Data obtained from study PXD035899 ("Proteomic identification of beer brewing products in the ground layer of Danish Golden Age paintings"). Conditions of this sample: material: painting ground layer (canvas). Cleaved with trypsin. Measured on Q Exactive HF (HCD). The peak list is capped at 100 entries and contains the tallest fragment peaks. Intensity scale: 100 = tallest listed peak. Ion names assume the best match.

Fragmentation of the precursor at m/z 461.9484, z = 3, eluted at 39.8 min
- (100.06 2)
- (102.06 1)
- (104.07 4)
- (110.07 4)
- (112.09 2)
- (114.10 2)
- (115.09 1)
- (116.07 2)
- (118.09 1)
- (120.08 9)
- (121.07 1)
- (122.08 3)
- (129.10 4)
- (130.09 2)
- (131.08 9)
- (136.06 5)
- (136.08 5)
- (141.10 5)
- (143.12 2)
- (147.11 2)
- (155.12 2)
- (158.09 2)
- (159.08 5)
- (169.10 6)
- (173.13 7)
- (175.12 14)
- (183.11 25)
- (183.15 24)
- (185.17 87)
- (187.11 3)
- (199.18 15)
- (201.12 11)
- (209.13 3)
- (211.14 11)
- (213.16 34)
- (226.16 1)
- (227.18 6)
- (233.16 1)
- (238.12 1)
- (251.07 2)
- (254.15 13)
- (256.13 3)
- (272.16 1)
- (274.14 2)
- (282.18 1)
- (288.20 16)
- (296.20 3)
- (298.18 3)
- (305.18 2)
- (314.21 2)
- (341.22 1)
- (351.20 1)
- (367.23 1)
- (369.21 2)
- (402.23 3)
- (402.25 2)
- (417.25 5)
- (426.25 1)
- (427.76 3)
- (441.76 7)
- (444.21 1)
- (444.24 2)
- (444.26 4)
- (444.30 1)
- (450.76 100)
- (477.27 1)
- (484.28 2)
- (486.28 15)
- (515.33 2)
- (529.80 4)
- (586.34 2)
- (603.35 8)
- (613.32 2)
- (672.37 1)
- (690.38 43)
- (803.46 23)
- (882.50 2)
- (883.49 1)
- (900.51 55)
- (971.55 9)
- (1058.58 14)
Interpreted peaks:
* 175.12 = y1+ +R
* 288.20 = y2+ +L
* 417.25 = y3+ +E
* 209.13 = y3++
* 603.35 = y4+ +K[+58.0055]
* 690.38 = y5+ +S
* 803.46 = y6+ +L
* 402.23 = y6++
* 900.51 = y7+ +P
* 450.76 = y7++
* 971.55 = y8+ +A
* 486.28 = y8++
* 1058.58 = y9+ +S
* 529.80 = y9++
* 586.34 = y10++ +L
* 213.16 = b2+ +VL
* 158.09 = y1-NH3+
* 672.37 = y5-H2O+
* 882.50 = y7-H2O+
* 883.49 = y7-NH3+
* 441.76 = y7-H2O++
* 477.27 = y8-H2O++
* 185.17 = a2+
* 131.08 = int(SA-CO)
* 141.10 = int(AP-CO)
* 159.08 = int(SA)
* 169.10 = int(AP)
* 173.13 = int(LS-CO)
* 183.11 = int(LS-H2O)
* 183.15 = int(PL-CO)
* 199.18 = int(LL-CO)
* 201.12 = int(LS)
* 211.14 = int(PL)
* 227.18 = int(LL)
* 238.12 = int(SAP-H2O)
* 254.15 = int(LSA-H2O)
* 256.13 = int(SAP)
* 272.16 = int(LSA)
* 274.14 = int(SK[+58.0055])
* 282.18 = int(APL)
* 296.20 = int(LLS-H2O)
* 298.18 = int(PLS)
* 314.21 = int(LLS)
* 369.21 = int(LSAP)
* 484.28 = int(PLSK[+58.0055])
* 613.32 = int(PLSK[+58.0055]E)
* 102.06 = E immonium
* 112.09 = R-NH3 immonium
Possible peptides:
#1 VLLSAPLSK[+58.0055]ELR [0.75]